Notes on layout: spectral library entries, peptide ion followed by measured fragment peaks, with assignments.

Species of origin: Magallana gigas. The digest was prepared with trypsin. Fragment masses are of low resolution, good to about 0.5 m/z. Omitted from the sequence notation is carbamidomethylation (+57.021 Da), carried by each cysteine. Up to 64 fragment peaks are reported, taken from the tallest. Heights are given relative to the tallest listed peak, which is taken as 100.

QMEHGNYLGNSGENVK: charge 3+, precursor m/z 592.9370
393.89|7;
406.90|5;
408.06|4;
421.92|12;
430.83|9 b7++;
459.38|5 y9++;
464.45|8;
473.39|17;
478.48|19;
479.33|8;
487.26|11 b8++;
498.40|4;
506.67|5;
507.49|9;
508.26|4;
515.57|5;
537.31|4;
545.39|4;
546.32|13 y5+;
556.37|4;
557.39|8;
558.37|6;
559.31|8;
560.32|5;
561.42|6;
563.48|6;
564.29|8;
570.41|5;
571.52|8;
572.62|11 b10++;
573.51|5;
574.41|6;
575.26|25;
576.22|23;
577.88|10;
578.94|7;
580.13|6;
581.40|100;
582.41|6;
583.91|46;
584.83|27;
607.44|7;
616.43|7;
626.07|9;
633.25|8 y6+;
642.33|6;
643.69|4;
644.68|8 b12++;
646.46|7;
650.51|4;
671.91|8;
702.64|6;
747.33|10 y7+;
748.41|5 y7+ iso1;
774.00|13;
787.33|9;
788.27|5;
804.39|35 y8+;
805.36|11 y8+ iso1;
806.41|5;
816.02|4;
843.31|9 b7-NH3+;
860.29|6 b7+;
908.38|5
Assignment confidence: confident, 99%

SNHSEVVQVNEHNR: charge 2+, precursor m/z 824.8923
289.27|3 y2+;
321.17|6 b3-H2O+;
339.21|3 b3+;
426.26|13 y3+ or b4+;
537.24|9 b5-H2O+ or y4-H2O+;
538.19|4;
555.25|18 b5+ or y4+;
556.24|5;
626.39|3 a6+;
636.27|5 b6-H2O+;
637.27|8 b6-NH3+;
654.27|24 b6+;
655.47|11 b6+ iso1;
656.34|5;
669.34|34 y5+;
670.35|9 y5+ iso1;
715.60|17;
716.49|5;
724.57|56 y12++;
725.42|10;
735.38|7 b7-H2O+;
736.37|5;
753.34|26 b7+;
754.38|7 b7+ iso1;
755.49|3;
768.41|24 y6+;
769.46|9 y6+ iso1;
781.59|5 y13++;
789.89|5;
793.32|4;
795.22|3;
798.56|19;
799.48|9;
807.57|57;
808.38|17;
809.02|6;
816.23|100 prec-H2O++;
817.01|59;
864.43|3 b8-NH3+;
878.52|3 y7-H2O+;
879.40|6 y7-NH3+;
880.46|4 y7-NH3+ iso1;
881.42|15 b8+;
882.40|4 b8+ iso1;
896.43|37 y7+;
897.44|16 y7+ iso1;
898.48|5;
963.43|4 b9-NH3+;
978.41|3 y8-NH3+;
980.44|14 b9+;
981.48|11 b9+ iso1;
995.47|43 y8+;
996.50|22 y8+ iso1;
997.53|6;
1094.53|23 y9+ or b10+;
1095.51|15;
1096.53|4;
1223.58|20 y10+ or b11+;
1224.61|11;
1225.60|4;
1310.62|17 y11+;
1311.66|9 y11+ iso1;
1312.63|5;
1360.64|4 b12+
Assignment confidence: confident, 99%

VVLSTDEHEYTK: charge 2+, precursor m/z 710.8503
267.25|1;
312.24|3 b3+;
369.31|1;
399.25|2 b4+;
411.23|4 y3+;
412.32|1 y3+ iso1;
417.29|1;
482.28|2 b5-H2O+;
502.51|2;
511.77|6 y8++;
537.32|2;
540.25|6 y4+;
546.29|2;
555.30|18 y9++;
593.61|3;
594.28|3;
602.93|9 y10-H2O++;
611.91|100 y10++;
612.86|4;
615.40|2 b6+;
654.73|4;
656.55|2;
657.89|2;
661.44|11 y11++;
666.51|2;
670.85|3;
677.21|7 y5+;
678.13|5;
684.21|2;
685.58|1;
688.71|2;
691.32|2;
692.61|11;
693.42|8;
699.27|2;
700.52|2;
701.90|29 prec-H2O++;
744.33|2 b7+;
770.58|2;
806.34|7 y6+;
807.40|3 y6+ iso1;
819.64|2;
881.40|5 b8+;
882.44|2 b8+ iso1;
921.30|13 y7+;
922.37|5 y7+ iso1;
1010.39|6 b9+;
1011.46|2 b9+ iso1;
1022.35|14 y8+;
1023.35|7 y8+ iso1;
1056.45|4;
1073.48|1;
1109.38|27 y9+;
1110.39|13 y9+ iso1;
1111.45|2;
1173.50|6 b10+;
1174.47|4 b10+ iso1;
1204.41|2;
1222.49|23 y10+;
1223.48|12 y10+ iso1;
1224.53|1;
1256.48|2 b11-H2O+;
1274.51|3 b11+;
1275.66|2 b11+ iso1
Assignment confidence: confident, 99%